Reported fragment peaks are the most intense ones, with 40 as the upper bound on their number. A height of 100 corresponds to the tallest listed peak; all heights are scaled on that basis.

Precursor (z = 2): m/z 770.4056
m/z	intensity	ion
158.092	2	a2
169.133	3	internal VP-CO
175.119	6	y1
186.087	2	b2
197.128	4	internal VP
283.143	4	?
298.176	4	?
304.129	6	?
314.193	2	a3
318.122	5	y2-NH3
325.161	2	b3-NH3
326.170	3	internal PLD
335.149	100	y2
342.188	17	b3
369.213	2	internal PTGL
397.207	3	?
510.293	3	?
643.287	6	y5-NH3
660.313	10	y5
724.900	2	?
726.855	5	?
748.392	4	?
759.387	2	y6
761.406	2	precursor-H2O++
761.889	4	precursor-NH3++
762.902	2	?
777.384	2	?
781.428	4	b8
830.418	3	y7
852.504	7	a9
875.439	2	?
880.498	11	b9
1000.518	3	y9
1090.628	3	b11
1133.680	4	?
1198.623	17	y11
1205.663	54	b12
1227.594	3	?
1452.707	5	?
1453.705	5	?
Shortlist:
#1 ANRPTGLAVPLDC[Carbamidomethyl]R [0.99]
Modified residues: carbamidomethylation on C13 | Chemical formula: C64H110N22O20S | Calculated monoisotopic mass: 1538.7987 Da | Error: -1.4 ppm | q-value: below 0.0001 | Protein's organism: Ruegeria pomeroyi | Neutral mass: 1538.797 Da

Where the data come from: The study covers Alteromonas macleodii and Ruegeria pomeroyi DSS-3. Digested with trypsin. Data were collected on Orbitrap Fusion.